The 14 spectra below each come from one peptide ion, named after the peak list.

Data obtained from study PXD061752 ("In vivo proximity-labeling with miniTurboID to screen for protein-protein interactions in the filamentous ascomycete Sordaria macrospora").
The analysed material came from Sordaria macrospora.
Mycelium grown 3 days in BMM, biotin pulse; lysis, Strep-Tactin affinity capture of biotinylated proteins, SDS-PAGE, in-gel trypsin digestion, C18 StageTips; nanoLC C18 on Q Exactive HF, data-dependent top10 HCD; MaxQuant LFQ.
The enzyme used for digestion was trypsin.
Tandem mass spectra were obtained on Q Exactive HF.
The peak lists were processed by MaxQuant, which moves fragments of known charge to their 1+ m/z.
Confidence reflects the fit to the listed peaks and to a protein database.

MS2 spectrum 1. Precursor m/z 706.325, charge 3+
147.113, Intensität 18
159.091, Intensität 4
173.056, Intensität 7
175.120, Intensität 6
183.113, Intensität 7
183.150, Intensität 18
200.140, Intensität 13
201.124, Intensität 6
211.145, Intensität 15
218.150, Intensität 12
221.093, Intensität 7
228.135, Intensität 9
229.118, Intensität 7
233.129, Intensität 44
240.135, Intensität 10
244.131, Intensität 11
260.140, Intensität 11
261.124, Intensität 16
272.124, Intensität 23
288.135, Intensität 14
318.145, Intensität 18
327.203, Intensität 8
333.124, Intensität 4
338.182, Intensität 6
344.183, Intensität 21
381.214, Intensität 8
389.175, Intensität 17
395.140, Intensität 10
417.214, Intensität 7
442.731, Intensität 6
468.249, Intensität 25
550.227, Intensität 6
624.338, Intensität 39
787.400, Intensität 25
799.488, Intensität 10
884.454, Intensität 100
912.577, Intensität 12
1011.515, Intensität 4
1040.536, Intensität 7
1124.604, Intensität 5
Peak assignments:
147.113: y1
173.056: b2
200.140: y2-H2O
201.124: y2-NH3
218.150: y2
221.093: int. YG
233.129: int. PY-CO
244.131: a3
261.124: int. PY
272.124: b3
318.145: int. PYG
333.124: int. TC(+57.02)A
381.214: y3
395.140: int. C(+57.02)AY
417.214: int. YGVP
442.731: y8 2+
468.249: y4
624.338: y6
787.400: y7
884.454: y8
1040.536: y10
Best match: DGVFTC(+57.02)AYYGVPYGVSYAK 99%
Calculated mass: 2115.9612 Da; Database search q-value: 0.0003; Source protein: Uncharacterized protein (SMACR_04420, A0A8S8ZRA8); Organism: Sordaria macrospora

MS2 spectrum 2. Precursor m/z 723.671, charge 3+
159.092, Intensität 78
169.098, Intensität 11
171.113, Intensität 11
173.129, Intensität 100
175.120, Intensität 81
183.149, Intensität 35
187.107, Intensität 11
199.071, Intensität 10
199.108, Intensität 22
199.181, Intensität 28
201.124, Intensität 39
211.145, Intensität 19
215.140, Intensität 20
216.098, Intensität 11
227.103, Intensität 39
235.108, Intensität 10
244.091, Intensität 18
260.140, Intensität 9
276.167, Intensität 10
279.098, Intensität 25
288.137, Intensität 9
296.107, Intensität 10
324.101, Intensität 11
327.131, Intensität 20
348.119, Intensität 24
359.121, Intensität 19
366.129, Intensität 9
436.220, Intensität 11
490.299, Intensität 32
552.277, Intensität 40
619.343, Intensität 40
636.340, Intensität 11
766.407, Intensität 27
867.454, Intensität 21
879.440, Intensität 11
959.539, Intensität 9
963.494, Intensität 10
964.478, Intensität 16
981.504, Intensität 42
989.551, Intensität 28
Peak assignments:
159.092: imm(W)
173.129: a2
175.120: y1
201.124: b2
215.140: int. LT
216.098: int. NT
244.091: int. DQ
260.140: int. TW-CO
288.137: int. TW
359.121: int. DQD
490.299: y4
619.343: y5
766.407: y6
867.454: y7
963.494: y8-H2O
964.478: y8-NH3
981.504: y8
Best match: SLTWDQDQDVNTFETTIR 90%
Calculated mass: 2168.0022 Da; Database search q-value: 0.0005; Source protein: alpha-1,2-Mannosidase (SMACR_04842, A0A8S8ZWF8); Organism: Sordaria macrospora

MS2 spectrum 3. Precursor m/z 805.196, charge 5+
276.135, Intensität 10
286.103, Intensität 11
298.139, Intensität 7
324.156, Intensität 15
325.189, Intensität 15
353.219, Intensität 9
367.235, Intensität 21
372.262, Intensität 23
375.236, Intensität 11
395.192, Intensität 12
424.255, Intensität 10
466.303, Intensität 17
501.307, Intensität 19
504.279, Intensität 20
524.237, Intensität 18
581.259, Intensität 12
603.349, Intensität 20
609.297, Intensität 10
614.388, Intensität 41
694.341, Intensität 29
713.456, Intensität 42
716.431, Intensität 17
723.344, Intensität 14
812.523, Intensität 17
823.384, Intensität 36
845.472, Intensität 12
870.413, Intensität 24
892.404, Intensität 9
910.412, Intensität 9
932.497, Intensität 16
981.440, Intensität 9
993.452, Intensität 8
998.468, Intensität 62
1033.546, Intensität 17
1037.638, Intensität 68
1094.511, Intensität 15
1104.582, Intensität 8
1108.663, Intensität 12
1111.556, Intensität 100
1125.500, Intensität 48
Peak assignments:
276.135: int. FQ
298.139: int. PEA
324.156: int. PPE
325.189: b3-H2O
372.262: y3
395.192: int. PPEA
424.255: int. PQVV
501.307: y4
524.237: int. PPEAE
581.259: int. PPEAEG
603.349: y11-H2O 2+
609.297: b5
614.388: y5
713.456: y6
723.344: b6
812.523: y7
870.413: b7
981.440: b8-NH3
998.468: b8
1037.638: y9
1108.663: y10
1111.556: b9
Best match: TLQHENFQLPPEAEGLESTTTTSGDDDAPQVVIEKPK 90%
Calculated mass: 4020.9440 Da; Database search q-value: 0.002; Source protein: Uncharacterized protein (SMACR_00877, A0A8S8ZJP6); Organism: Sordaria macrospora

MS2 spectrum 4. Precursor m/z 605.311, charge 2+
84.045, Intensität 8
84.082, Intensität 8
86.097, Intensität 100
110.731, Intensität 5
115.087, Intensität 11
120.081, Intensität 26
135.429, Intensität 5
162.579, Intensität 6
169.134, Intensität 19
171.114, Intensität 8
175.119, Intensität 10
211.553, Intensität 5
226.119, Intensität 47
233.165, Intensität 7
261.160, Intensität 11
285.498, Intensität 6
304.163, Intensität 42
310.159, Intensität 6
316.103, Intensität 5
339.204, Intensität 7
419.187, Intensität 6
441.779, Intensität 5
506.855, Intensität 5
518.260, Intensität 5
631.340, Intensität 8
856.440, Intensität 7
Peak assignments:
84.045: a1
86.097: imm(L/I)
175.119: y1
226.119: int. PQ
304.163: y2
339.204: int. LPQ
419.187: y3
518.260: y4
631.340: y5
856.440: y7
Best match: (-17.03)-QELPQLVDER 99%
Calculated mass: 1208.6037 Da; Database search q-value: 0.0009; Source protein: K Homology domain-containing protein (SMACR_12073, A0A8S8ZST6); Organism: Sordaria macrospora

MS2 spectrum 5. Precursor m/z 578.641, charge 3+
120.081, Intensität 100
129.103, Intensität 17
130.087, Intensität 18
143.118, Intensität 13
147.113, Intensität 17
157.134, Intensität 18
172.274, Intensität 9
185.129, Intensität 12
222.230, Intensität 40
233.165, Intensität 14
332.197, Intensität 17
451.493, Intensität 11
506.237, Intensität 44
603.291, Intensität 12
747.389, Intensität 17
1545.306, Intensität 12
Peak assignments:
129.103: y1-H2O
130.087: y1-NH3
147.113: y1
506.237: b4
603.291: b5
747.389: y6
Best match: YRADPLTAVEQLTEK 90%
Calculated mass: 1732.8996 Da; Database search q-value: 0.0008; Source protein: Pyruvate decarboxylase (SMACR_04539, A0A8S8ZR47); Organism: Sordaria macrospora

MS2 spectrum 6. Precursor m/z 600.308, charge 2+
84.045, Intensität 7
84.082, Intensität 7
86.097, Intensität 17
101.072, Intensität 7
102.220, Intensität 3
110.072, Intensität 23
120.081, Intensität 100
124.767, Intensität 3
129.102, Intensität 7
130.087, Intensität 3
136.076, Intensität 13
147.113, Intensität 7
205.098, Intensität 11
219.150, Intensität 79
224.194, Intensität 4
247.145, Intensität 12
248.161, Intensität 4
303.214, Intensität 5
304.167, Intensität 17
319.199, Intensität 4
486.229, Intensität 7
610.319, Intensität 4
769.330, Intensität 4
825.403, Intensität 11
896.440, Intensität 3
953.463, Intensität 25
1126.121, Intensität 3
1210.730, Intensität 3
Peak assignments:
84.045: imm(Q-NH3)
84.082: imm(K-NH3)
101.072: imm(Q)
120.081: imm(F)
129.102: y1-H2O
130.087: y1-NH3
136.076: imm(Y)
147.113: y1
205.098: int. FG
219.150: a2
247.145: b2
248.161: y2
304.167: b3
319.199: y3
610.319: y6
825.403: y8
896.440: y9
953.463: y10
Best match: VFGASQGAYATK 99%
Calculated mass: 1198.5982 Da; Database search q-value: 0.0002; Source protein: Enoyl reductase (ER) domain-containing protein (SMACR_01624, A0A8S9A326); Organism: Sordaria macrospora

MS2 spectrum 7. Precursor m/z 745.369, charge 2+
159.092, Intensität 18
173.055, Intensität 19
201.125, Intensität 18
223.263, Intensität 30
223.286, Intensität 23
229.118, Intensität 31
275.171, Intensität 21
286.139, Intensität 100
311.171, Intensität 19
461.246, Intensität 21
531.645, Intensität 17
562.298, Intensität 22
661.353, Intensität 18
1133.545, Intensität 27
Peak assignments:
159.092: imm(W)
173.055: int. DG
201.125: a2
229.118: b2
275.171: y2
286.139: b3
461.246: y3
562.298: y4
1133.545: y11
Best match: LDGAGGASAEVTWQK 90%
Calculated mass: 1488.7209 Da; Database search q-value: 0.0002; Source protein: DUF8035 domain-containing protein (SMACR_01312, A0A8S8ZXL7); Organism: Sordaria macrospora

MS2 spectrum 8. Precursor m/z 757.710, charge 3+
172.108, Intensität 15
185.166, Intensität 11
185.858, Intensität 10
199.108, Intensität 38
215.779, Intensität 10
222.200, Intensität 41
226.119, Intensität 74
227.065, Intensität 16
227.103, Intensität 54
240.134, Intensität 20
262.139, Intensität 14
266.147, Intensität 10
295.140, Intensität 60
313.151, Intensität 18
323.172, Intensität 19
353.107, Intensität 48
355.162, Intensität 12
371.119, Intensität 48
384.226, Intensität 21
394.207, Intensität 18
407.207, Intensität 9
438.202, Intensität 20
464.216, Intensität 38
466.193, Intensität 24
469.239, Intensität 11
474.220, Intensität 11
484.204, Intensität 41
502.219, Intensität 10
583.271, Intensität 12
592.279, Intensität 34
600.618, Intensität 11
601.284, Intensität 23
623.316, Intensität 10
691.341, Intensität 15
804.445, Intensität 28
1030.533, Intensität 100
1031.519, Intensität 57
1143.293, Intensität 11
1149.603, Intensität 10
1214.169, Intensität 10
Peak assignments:
226.119: int. PGA
227.065: b2-H2O
262.139: y2
313.151: int. PGAS
371.119: b4-H2O
394.207: y7-NH3 2+
464.216: y4
469.239: int. PGASVG
474.220: a5
484.204: b5-H2O
502.219: b5
583.271: b6-H2O
592.279: y5
601.284: b6
691.341: y6
1030.533: y9
Best match: EDGSIVPGASVGATPELVQMADK 90%
Calculated mass: 2270.1100 Da; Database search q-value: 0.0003; Source protein: Acetyl-CoA hydrolase (SMACR_09176, A0A8S8ZFY2); Organism: Sordaria macrospora

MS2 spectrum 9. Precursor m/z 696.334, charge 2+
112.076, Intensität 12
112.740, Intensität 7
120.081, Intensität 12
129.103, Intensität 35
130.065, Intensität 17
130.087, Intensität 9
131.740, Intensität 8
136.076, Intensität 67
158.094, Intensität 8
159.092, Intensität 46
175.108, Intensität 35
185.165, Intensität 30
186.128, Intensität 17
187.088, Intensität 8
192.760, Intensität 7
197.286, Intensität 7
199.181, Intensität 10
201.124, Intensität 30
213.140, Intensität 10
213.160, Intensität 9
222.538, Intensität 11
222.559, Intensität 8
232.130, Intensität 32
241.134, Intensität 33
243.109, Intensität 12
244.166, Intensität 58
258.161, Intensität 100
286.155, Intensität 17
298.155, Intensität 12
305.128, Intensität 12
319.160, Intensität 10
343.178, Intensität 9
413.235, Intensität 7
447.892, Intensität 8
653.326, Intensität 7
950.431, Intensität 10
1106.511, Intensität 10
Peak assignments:
129.103: y1-H2O
130.087: y1-NH3
136.076: imm(Y)
159.092: imm(W)
244.166: y2
258.161: a2
286.155: b2
343.178: b3
950.431: y9
1106.511: y11
Best match: WVGVGYAANDDPK 90%
Calculated mass: 1390.6517 Da; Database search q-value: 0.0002; Source protein: 1,3-beta-glucanosyltransferase (SMACR_05105, A0A8S8ZMX4); Organism: Sordaria macrospora

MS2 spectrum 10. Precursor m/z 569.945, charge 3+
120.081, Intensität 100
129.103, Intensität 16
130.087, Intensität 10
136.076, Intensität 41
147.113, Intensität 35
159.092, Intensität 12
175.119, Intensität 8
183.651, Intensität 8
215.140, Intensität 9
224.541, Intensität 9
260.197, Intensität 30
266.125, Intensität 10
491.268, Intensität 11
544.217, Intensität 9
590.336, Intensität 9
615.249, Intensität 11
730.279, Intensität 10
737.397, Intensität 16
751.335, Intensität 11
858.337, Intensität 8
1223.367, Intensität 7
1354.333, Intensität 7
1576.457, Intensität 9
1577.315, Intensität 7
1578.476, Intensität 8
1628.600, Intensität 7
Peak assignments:
120.081: imm(F)
129.103: y1-H2O
130.087: y1-NH3
136.076: imm(Y)
147.113: y1
260.197: y2
266.125: b2
491.268: y4
544.217: b4
590.336: y5
615.249: b5
730.279: b6
737.397: y6
858.337: b7
Best match: HQDYADQIFVAC(+57.02)IK 99%
Calculated mass: 1706.8086 Da; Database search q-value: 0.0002; Source protein: RNB domain-containing protein (SMACR_07544, A0A8S8ZWR5); Organism: Sordaria macrospora

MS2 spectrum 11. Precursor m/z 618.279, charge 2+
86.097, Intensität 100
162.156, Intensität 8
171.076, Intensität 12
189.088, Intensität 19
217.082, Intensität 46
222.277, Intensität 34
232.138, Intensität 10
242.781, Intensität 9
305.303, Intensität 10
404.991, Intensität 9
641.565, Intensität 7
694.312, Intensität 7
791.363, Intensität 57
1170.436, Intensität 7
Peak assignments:
86.097: imm(L/I)
189.088: a2
217.082: b2
232.138: y2
694.312: y6
791.363: y7
Best match: TDLDPGFEEGR 90%
Calculated mass: 1234.5466 Da; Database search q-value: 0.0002; Source protein: Nuclear cap-binding protein subunit 2 (SMACR_05283, A0A8S8ZN74); Organism: Sordaria macrospora

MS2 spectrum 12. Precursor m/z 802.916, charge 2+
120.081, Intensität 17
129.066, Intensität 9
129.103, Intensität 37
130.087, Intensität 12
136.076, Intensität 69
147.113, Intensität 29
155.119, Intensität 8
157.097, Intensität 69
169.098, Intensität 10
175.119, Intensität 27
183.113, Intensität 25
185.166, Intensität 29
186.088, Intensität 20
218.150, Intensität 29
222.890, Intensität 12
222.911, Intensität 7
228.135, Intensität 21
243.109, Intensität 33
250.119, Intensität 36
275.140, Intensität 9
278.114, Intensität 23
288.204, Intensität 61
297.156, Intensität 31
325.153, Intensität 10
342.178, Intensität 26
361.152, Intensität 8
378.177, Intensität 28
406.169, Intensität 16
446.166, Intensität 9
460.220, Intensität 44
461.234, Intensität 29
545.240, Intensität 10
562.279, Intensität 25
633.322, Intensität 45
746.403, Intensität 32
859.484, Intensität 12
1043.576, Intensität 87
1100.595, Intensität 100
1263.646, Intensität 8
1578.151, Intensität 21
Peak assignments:
129.066: int. GA
129.103: a2
130.087: y1-NH3
136.076: imm(Y)
147.113: y1
157.097: b2
186.088: int. AN
218.150: y2
228.135: b3
243.109: int. GAN
250.119: int. NY-CO
278.114: int. NY
325.153: b4-NH3
342.178: b4
406.169: int. GANY
461.234: y4
545.240: b6-NH3
562.279: y5
633.322: y6
746.403: y7
859.484: y8
1043.576: y10
1100.595: y11
1263.646: y12
Best match: VGANYGPSLLATNEAK 99%
Calculated mass: 1603.8206 Da; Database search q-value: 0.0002; Source protein: Branched-chain-amino-acid aminotransferase (SMACR_05595, A0A8S8ZEV9); Organism: Sordaria macrospora

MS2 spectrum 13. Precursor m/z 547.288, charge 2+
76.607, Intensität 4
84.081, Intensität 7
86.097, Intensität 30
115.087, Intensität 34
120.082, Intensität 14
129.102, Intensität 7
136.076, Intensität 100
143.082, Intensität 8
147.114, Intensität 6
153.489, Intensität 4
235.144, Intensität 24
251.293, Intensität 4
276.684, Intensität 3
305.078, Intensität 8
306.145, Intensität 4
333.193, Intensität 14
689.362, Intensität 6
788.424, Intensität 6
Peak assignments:
84.081: imm(K-NH3)
86.097: imm(L/I)
115.087: a2
129.102: y1-H2O
136.076: imm(Y)
143.082: b2
147.114: y1
306.145: b3
333.193: y2
689.362: y5
788.424: y6
Best match: AAYVENIWK 99%
Calculated mass: 1092.5604 Da; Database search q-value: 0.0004; Source protein: Superoxide dismutase (SMACR_03915, A0A8S9A464); Organism: Sordaria macrospora

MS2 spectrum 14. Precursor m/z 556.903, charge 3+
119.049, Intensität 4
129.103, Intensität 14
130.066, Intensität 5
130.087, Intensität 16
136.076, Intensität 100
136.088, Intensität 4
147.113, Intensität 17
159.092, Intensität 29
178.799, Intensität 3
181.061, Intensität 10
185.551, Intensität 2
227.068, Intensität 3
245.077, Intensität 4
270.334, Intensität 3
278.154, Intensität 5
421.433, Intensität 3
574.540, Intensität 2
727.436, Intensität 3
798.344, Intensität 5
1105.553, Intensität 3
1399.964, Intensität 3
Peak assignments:
129.103: y1-H2O
130.087: y1-NH3
136.076: imm(Y)
147.113: y1
159.092: imm(W)
227.068: b2-H2O
245.077: b2
278.154: y2
Best match: EDYPERDDANWMK 90%
Calculated mass: 1667.6886 Da; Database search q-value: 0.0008; Source protein: Succinate dehydrogenase [ubiquinone] flavoprotein subunit, mitochondrial (SMACR_01605, A0A8S9A099); Organism: Sordaria macrospora